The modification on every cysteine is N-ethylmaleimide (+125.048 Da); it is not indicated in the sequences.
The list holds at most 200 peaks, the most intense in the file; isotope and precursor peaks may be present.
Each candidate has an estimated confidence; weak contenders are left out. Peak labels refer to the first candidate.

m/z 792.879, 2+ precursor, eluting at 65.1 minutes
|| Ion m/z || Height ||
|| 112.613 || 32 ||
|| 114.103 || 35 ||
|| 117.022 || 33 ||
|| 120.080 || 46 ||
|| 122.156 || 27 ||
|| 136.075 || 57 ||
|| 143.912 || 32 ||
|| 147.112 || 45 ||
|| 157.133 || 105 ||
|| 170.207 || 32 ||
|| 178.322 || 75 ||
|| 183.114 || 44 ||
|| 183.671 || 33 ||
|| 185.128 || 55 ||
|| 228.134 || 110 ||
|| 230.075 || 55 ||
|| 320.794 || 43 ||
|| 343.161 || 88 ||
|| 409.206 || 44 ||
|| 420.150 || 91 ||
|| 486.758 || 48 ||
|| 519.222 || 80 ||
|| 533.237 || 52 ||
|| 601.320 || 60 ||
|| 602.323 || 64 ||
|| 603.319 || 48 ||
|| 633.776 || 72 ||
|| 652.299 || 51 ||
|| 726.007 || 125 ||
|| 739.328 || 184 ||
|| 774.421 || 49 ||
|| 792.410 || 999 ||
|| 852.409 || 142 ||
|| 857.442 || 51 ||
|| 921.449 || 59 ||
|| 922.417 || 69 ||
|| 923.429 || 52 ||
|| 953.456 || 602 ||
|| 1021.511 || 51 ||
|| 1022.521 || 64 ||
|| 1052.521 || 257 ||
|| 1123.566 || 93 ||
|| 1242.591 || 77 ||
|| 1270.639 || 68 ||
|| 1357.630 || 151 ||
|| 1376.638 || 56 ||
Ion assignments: 147.112 -> y1+ +K; 409.206 -> y3+ +FD; 652.299 -> y5+ +NE; 739.328 -> y6+ +S; 852.409 -> y7+ +I; 953.456 -> y8+ +T; 1052.521 -> y9+ +V; 1242.591 -> y10+ +W(+3.99); 1357.630 -> y11+ +D; 228.134 -> b2+ +IN; 343.161 -> b3+ +D; 533.237 -> b4+ +W(+3.99); 230.075 -> internal-ND; 420.150 -> internal-NDW(+3.99); 519.222 -> internal-NDW(+3.99)V; 120.080 -> immonium F
Shortlist: {"INDW(+3.99)VTISNEFDK": 0.90}
Modified residues: oxidation to kynurenine on W4
Chemical formula: C70H105N17O25
Share of listed intensity explained: 44%
Bond coverage: 9 of 12
Species: Rhodotorula toruloides
Precursor neutral mass: 1583.743 Da

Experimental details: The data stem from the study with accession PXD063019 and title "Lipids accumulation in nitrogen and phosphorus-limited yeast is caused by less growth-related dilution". The study covers Yarrowia lipolytica and Rhodotorula toruloides. Sample conditions: strain: IFO0880; material: cells; method: label-free data-dependent acquisition, Orbitrap Fusion Lumos. The protease used was trypsin. Fragmentation by HCD.